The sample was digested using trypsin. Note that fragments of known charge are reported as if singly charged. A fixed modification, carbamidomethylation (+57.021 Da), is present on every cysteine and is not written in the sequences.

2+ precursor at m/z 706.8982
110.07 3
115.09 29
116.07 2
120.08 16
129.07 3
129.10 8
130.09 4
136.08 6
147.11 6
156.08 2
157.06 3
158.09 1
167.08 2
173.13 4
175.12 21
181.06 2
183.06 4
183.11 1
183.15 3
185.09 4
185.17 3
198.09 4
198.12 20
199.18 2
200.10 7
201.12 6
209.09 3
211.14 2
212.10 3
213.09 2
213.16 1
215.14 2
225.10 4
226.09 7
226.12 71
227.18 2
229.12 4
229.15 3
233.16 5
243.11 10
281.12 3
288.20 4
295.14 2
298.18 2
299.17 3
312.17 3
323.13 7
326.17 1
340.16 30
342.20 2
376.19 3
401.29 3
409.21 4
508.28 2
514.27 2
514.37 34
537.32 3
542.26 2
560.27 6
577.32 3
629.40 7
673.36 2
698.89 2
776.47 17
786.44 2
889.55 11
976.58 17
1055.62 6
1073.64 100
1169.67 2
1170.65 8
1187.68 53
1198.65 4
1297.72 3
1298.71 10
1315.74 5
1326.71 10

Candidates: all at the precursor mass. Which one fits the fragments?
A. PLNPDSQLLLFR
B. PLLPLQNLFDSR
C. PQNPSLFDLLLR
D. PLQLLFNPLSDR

C. Counting the matched b and y ions gives 3 for A, 6 for B, 14 for C and 3 for D.

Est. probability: 0.99
Peak identities: imm(F) 120.08, y1-NH3 158.09, internal PS-H2O 167.08, internal SL-CO 173.13, y1 175.12, internal SL-H2O 183.11, internal PS 185.09, a2 198.12, internal LL-CO 199.18, internal SL 201.12, b2-NH3 209.09, internal NP 212.10, b2 226.12, internal LL 227.18, internal DL 229.12, internal QN 243.11, y2 288.20, internal PSL 298.18, a3 312.17, b3-NH3 323.13, b3 340.16, internal DLL 342.20, internal LFD 376.19, y3 401.29, y4 514.37, y9++ 537.32, internal PSLFD 560.27, y5 629.40, internal PSLFDL 673.36, y6 776.47, y7 889.55, y8 976.58, y9-H2O 1055.62, y9 1073.64, y10-H2O 1169.67, y10-NH3 1170.65, y10 1187.68, y11-H2O 1297.72, y11-NH3 1298.71, y11 1315.74